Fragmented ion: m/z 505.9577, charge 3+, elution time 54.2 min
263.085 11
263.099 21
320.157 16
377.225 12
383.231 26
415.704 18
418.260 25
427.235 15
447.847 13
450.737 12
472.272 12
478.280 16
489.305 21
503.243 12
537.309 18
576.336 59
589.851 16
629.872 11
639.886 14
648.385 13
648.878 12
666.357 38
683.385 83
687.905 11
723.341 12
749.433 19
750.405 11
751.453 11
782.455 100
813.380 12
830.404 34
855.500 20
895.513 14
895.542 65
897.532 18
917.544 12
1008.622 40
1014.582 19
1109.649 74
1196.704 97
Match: GYVSTILVQHGTLK
Confidence: 0.99
Not ruled out: none close
Calculated mass: 1514.8457 Da; Mass error: +3.7 ppm; Matched intensity: 58%; Bond coverage: 8 of 13; Observed mass: 1514.851 Da; Order taken from the database: G1-Y2, Q9-H10, G11-K14
Fragment ions: 418.260 [y(4)]; 683.385 [y(6)]; 782.455 [y(7)]; 895.542 [y(8)]; 1008.622 [y(9)]; 1109.649 [y(10)]; 1196.704 [y(11)]; 648.385 [y(12)(2+)]; 320.157 [b(3)]; 537.309 [y(5)-H2O]; 666.357 [y(6)-NH3]; 589.851 [y(11)-H2O(2+)]; 639.886 [y(12)-NH3(2+)]; 478.280 [int. LVQH]

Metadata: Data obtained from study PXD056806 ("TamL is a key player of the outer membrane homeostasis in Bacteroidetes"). Biological source: Flavobacterium johnsoniae. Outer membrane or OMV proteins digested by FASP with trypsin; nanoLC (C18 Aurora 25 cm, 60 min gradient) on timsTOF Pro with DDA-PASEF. The sample: medium: CYE medium. Digestion of the proteins employed trypsin. Recorded on timsTOF Pro.